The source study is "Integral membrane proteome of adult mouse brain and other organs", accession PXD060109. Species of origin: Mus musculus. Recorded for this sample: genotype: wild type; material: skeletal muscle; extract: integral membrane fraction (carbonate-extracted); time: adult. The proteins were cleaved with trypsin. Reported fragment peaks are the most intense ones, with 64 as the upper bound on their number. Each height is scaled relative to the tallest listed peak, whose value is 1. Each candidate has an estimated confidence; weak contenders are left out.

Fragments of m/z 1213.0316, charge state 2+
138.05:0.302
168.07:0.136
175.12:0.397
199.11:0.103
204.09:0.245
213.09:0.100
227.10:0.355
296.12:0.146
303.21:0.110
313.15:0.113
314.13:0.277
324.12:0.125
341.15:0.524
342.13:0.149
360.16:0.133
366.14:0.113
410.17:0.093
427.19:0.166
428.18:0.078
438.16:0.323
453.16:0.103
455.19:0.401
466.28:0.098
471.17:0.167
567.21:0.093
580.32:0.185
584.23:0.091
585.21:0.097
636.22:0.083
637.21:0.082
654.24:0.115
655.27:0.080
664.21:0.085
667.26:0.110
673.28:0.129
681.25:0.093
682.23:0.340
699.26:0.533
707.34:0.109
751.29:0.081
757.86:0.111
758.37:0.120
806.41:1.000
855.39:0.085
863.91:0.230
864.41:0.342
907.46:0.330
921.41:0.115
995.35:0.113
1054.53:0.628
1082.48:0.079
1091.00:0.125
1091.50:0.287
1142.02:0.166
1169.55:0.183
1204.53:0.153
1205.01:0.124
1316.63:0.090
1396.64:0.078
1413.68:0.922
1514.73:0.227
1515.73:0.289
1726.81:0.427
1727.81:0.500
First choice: (fo)-DTPENNPDTPFDFTPENYKR 80%; or DT(fo)PENNPDTPFDFTPENYKR 10%
Too few site-determining ions to place the modification firmly.
Taxon: Mus musculus; Precursor neutral mass: 2424.049 Da
Assigned peaks, assuming the first:
ion	m/z
y1	175.12
y2	303.21
y3	466.28
y4	580.32
y6	806.41
y7	907.46
y8	1054.53
y9	1169.55
y10	1316.63
y11	1413.68
y11++	707.34
y12	1514.73
y12++	757.86
y14	1726.81
y14++	863.91
y18++	1091.00
b3	342.13
b4	471.17
b5	585.21
b6	699.26
y11-NH3	1396.64
y14-NH3++	855.39
y18-NH3++	1082.48
b3-H2O	324.12
b4-H2O	453.16
b5-H2O	567.21
b6-H2O	681.25
b6-NH3	682.23
b9-NH3	995.35
a3	314.13
p-NH3++	1204.53
int. TP	199.11
int. PD	213.09
int. PE	227.10
int. PEN	341.15
int. PFD	360.16
int. NPDT	428.18
int. PENN	455.19
int. PENNPD	667.26
int. PDTPFD	673.28
y12++ iso1	758.37
y14++ iso1	864.41
y18++ iso1	1091.50
y12 iso1	1515.73
y14 iso1	1727.81